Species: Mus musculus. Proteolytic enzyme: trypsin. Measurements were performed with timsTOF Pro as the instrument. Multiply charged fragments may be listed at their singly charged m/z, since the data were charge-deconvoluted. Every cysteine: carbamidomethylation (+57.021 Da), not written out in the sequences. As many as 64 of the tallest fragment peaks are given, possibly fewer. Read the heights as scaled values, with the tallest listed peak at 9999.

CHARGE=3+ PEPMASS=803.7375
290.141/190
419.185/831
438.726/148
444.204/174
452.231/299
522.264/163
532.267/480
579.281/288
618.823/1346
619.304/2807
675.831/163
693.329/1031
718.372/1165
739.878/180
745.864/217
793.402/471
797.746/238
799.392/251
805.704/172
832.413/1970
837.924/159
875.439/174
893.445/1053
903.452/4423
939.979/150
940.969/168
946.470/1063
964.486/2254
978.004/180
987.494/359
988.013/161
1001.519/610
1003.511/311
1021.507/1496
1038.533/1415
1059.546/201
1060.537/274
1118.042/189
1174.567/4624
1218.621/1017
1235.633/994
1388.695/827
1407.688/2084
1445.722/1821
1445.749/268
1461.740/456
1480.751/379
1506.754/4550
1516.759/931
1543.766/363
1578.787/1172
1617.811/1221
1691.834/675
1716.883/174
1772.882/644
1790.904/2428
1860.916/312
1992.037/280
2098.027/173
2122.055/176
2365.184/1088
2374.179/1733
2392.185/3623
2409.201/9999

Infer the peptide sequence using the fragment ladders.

In neutral form, the 3+ precursor at m/z 803.7375 has a mass of 2408.191 Da.

y-ion ladder, read starting at the C-terminus, from H2O plus a proton (19.018):
y2 290.141: +271.123 = a gap (could be D + R, in either order)
y3 419.185: +129.044 = E
y4 532.267: +113.082 = L/I
y5 619.304: +87.037 = S
y6 718.372: +99.068 = V
y7 832.413: +114.041 = N
y8 903.452: +71.039 = A
y(n) 1059.546: +156.094 = a gap (could be R, or G + V, in either order)
y(n) 1174.567: +115.021 = D
y(n) 1388.695: +214.128 = a gap (could be L/I + T, in either order)
y(n) 1445.722: +57.027 = G
y(n) 1516.759: +71.037 = A
y(n) 1617.811: +101.052 = T
y(n) 1716.883: +99.072 = V
Beyond the last y ion, up to the whole peptide (MH+): 692.31 = a stretch of undetermined residues

b series, N-terminal residue first, counted from a proton (1.007):
b(n) 522.264: +521.257 = a stretch of undetermined residues
b(n) 579.281: +57.017 = G
b(n) 693.329: +114.048 = N
b(n) 893.445: +200.116 = a gap (could be L/I + S, or T + V, in either order)
b(n) 964.486: +71.041 = A
b(n) 1021.507: +57.021 = G
b(n) 1235.633: +214.126 = a gap (could be L/I + T, in either order)
b(n) 1407.688: +172.055 = a gap (could be D + G, in either order)
b(n) 1506.754: +99.066 = V
b(n) 1691.834: +185.080 = a gap (could be A + N, or G + Q, in either order)
b(n) 1790.904: +99.070 = V

The complement of y 1059.546 lies 57.03 from b 1407.688: G

These steps get as far as [521.257 Da]GNVTAG[214.126 Da]DGVANVSLE[271.123 Da], leaving the gaps open. L stands for leucine or isoleucine, which have the same mass.

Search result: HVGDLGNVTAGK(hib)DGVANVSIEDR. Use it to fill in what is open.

521.257 = HVGDL (calculated 521.260)
214.126 = K(hib) (calculated 214.132)
271.123 = DR (calculated 271.128)
The peptide's calculated mass is 2408.193 Da.

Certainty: high
Fragment ions: 290.14 is y2+, 419.19 is y3+, 452.23 is y8++, 522.26 is b5+, 532.27 is y4+, 579.28 is b6+, 619.30 is y5+, 675.83 is b13++, 693.33 is b7+, 718.37 is y6+, 797.75 is p-H2O+++, 832.41 is y7+, 875.44 is b9-H2O+, 893.45 is b9+, 903.45 is y8+, 946.47 is b10-H2O+, 964.49 is b10+, 987.49 is b20-NH3++, 1003.51 is b11-H2O+, 1021.51 is b11+, 1059.55 is y10+, 1060.54 is b21++, 1118.04 is b22++, 1174.57 is y11+, 1218.62 is b12-NH3+, 1235.63 is b12+, 1388.70 is y12+, 1407.69 is b14+, 1445.72 is y13+, 1506.75 is b15+, 1516.76 is y14+, 1617.81 is y15+, 1691.83 is b17+, 1716.88 is y16+, 1772.88 is b18-H2O+, 1790.90 is b18+, 1860.92 is b19-NH3+, 2098.03 is y20-H2O+, 2409.20 is p+